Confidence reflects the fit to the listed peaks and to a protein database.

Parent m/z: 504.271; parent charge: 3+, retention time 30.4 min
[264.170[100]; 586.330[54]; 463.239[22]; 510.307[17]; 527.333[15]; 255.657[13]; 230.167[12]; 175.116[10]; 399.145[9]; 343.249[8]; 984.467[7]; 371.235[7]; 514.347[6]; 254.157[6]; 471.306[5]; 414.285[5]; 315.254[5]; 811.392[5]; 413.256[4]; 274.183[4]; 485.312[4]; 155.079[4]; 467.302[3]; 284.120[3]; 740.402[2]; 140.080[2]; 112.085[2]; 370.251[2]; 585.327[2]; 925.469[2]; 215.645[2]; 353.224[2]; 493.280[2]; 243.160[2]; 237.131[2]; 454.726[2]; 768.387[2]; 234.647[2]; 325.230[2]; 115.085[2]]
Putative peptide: [TMT6plex]-LAGDPGEDPRVR [secure]
Molecular formula: C61[13C]4H108N19[15N]O21
Theoretical neutral mass: 1509.8102 Da
Backbone bonds with an ion: 9 of 11
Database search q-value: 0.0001
Neutral mass: 1509.791 Da
Residues whose order the peaks leave open: P5-G6, E7-D8
Marked peaks: immonium R-NH3 at 112.09, PG internal at 155.08, y1 at 175.12, y3^2 at 215.65, tag ion at 230.17, PR internal at 254.16, y4-NH3^2 at 255.66, y4^2 at 264.17, y2 at 274.18, PGE internal at 284.12, a1 at 315.25, b1 at 343.25, PRV internal at 353.22, DPGE internal at 399.15, y3-NH3 at 413.26, b2 at 414.29, y8-NH3^2 at 454.73, y8^2 at 463.24, b3 at 471.31, y4-NH3 at 510.31, y4 at 527.33, b4 at 586.33, b6 at 740.40, y7-NH3 at 811.39, y8 at 925.47, b8 at 984.47

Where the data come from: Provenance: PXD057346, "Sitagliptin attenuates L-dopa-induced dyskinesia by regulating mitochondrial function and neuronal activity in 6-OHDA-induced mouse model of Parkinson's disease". Sampled organism(s): Mus musculus. Recorded for this sample: run type: fraction series; material: striatum; mixed conditions: vehicle + L-dopa and sitagliptin + L-dopa; fraction: fraction 01. The peptides result from digestion with trypsin. How were the spectra acquired? On Orbitrap Exploris 240, using HCD.